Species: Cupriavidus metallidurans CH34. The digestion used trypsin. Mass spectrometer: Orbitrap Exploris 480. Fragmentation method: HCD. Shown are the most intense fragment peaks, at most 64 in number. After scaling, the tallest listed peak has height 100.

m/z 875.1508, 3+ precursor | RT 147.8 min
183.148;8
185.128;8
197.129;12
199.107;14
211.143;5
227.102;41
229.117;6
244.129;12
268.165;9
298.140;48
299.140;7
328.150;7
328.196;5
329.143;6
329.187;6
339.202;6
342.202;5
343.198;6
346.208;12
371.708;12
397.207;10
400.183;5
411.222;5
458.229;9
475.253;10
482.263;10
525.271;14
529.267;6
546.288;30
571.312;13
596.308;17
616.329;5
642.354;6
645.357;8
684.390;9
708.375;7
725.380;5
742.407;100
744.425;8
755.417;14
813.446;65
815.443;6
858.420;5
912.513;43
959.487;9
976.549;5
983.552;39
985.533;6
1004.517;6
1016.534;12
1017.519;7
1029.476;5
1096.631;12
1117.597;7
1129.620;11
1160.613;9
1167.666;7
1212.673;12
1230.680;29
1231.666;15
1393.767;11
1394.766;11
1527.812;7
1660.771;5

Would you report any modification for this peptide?
No modification to report.

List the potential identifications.
DKVDILAGFGLTPEALAVAPVAEQAK
P(correct): 99%

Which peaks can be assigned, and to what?
742.407 [y7+], 813.446 [y8+], 298.140 [PEA internal], 912.513 [y9+], 227.102 [b2-NH3+], 983.552 [y10+], 546.288 [y5+], 1230.680 [b12+], 596.308 [PVAEQA internal], 755.417 [b7+], 199.107 [TP internal], 571.312 [b5+], 244.129 [b2+], 371.708 [y7++], 1016.534 [b10+], 1096.631 [y11+], 197.129 [PV internal], 346.208 [y3+], 1212.673 [b12-H2O+], 1394.766 [y14+ isotope], 1129.620 [b11+], 1393.767 [y14+], 397.207 [PVAE internal], 482.263 [PEALA internal], 475.253 [y4+], 684.390 [b6+], 458.229 [b4+], 268.165 [VAP internal], 645.357 [y6+], 185.128 [LA internal], 1527.812 [b15+], 1167.666 [y12+], 328.150 [TPE internal], 329.187 [y3-NH3+], 529.267 [y5-NH3+], 343.198 [b3+], 339.202 [AVAP internal], 329.143 [AEQ internal], 229.117 [DI internal], 725.380 [y7-NH3+], 400.183 [AEQA internal], 411.222 [PEAL internal], 342.202 [DIL internal], 328.196 [y3-H2O+]

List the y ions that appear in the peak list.
y3, y4, y5, y6, y7, y8, y9, y10, y11, y12 and y14.

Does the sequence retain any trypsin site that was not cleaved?
The count is 1, after K2.

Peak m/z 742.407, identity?
m/z 742.407 is assigned as y7+, that is, the last 7 residues (PVAEQAK), charge 1+.